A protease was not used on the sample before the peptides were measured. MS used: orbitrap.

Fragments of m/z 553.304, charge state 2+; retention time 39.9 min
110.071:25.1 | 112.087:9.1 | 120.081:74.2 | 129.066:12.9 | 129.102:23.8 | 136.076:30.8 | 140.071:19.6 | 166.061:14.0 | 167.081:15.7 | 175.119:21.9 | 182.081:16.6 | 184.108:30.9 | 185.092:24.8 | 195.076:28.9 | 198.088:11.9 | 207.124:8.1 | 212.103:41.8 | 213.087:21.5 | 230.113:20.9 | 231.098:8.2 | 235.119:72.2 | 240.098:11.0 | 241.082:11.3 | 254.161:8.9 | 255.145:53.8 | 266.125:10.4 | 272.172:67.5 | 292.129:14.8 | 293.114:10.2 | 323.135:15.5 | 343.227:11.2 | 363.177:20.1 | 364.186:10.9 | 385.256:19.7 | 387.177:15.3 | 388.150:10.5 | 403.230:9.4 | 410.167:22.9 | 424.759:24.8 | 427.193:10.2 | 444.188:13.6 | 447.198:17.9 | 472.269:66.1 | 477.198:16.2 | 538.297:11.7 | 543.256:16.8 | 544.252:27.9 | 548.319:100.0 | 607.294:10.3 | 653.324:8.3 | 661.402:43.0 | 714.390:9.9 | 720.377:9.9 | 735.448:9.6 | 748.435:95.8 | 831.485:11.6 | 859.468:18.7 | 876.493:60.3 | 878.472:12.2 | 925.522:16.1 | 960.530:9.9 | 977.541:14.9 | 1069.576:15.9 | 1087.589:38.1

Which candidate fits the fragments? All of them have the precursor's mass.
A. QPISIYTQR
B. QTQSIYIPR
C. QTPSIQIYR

QTQSIYIPR, option B.

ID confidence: 99%
Peak identities:
548.319,y4
748.435,y6
272.172,y2
876.493,y7
255.145,y2-NH3
661.402,y5
212.103,b2-H2O
136.076,Imm-Y
175.119,y1
213.087,b2-NH3
230.113,b2
385.256,y3
859.468,y7-NH3
977.541,y8
364.186,SIY internal
427.193,b4-H2O
112.087,Imm-R-NH3
254.161,y2-H2O